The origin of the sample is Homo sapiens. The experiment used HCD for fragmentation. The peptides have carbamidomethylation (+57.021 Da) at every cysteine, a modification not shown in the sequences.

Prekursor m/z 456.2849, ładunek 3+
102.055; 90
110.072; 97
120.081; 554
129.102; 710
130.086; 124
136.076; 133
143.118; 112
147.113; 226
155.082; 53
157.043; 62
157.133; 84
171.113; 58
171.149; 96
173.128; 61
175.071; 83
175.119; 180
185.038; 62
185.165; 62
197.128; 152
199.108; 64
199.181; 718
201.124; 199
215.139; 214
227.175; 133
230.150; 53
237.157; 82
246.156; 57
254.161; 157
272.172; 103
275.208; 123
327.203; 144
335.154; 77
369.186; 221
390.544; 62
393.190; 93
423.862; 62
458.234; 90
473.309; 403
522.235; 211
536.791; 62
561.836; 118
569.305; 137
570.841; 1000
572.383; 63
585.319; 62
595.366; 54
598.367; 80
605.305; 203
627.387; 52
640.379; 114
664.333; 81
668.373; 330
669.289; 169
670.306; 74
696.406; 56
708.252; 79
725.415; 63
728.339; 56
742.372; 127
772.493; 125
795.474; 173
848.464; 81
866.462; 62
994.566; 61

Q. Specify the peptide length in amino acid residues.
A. Peptide length = 12 residues.

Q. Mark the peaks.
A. 129.102 y1-H2O, 130.086 y1-NH3, 147.113 y1, 199.181 a2, 227.175 b2, 237.157 y4++, 275.208 y2, 327.203 int PTK, 369.186 int PRN[Deamidated], 473.309 y4, 561.836 y10-H2O++, 569.305 int PRN[Deamidated]TV, 570.841 y10++, 572.383 y5, 627.387 y11++, 668.373 int PRN[Deamidated]TVV, 696.406 b6, 772.493 y7, 795.474 b7

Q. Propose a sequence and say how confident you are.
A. LIPRN[Deamidated]TVVPTKK
Confidence: high, 99%

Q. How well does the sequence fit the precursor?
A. The deviation from the calculated m/z of 456.2854 is -1.1 ppm.

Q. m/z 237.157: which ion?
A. You are looking at y4++ at m/z 237.157, which corresponds to the last 4 residues (PTKK), charge 2+.

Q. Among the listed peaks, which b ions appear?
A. b2, b6 and b7.

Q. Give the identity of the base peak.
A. The peak at m/z 570.841 is assigned to y10++, which represents the last 10 residues (PRNTVVPTKK), charge 2+.